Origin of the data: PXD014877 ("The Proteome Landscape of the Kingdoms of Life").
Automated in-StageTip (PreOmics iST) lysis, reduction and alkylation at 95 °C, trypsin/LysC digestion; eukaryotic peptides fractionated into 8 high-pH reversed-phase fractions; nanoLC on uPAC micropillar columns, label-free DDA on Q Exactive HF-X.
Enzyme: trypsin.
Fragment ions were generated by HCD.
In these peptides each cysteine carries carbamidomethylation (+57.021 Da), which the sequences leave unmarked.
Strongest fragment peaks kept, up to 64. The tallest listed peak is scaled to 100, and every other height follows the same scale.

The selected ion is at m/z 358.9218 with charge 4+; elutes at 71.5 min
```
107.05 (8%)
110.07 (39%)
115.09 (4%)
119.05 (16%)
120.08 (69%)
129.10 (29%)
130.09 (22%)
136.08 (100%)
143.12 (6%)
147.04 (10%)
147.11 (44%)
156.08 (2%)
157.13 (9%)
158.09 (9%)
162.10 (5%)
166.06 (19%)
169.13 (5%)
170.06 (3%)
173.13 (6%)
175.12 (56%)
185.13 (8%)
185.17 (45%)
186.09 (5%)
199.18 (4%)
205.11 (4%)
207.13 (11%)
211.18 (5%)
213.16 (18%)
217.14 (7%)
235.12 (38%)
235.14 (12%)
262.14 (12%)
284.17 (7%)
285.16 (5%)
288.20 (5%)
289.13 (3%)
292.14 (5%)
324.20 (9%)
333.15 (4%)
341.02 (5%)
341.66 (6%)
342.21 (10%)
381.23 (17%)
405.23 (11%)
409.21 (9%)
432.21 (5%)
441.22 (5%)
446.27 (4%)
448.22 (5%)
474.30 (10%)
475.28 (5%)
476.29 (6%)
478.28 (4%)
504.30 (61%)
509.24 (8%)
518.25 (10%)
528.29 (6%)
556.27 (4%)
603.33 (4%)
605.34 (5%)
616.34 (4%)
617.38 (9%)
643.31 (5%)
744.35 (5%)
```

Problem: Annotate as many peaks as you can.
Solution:
110.07: immonium H
120.08: immonium F
129.10: y(1)-H2O
130.09: y(1)-NH3
136.08: immonium Y
147.11: y(1)
205.11: y(3)^2
262.14: y(2)
292.14: int HPG
409.21: y(3)
432.21: y(7)-H2O^2
441.22: y(7)^2
509.24: y(9)-H2O^2
518.25: y(9)^2
556.27: y(4)
643.31: y(5)
744.35: y(6)

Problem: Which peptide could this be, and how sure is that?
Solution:
* YPHPGHTSFFDK [very high]

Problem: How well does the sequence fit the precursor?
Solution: Referenced to the computed m/z of 358.9216, the error is +0.7 ppm.

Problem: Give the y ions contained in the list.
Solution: y1, y2, y3, y4, y5, y6, y7 and y9.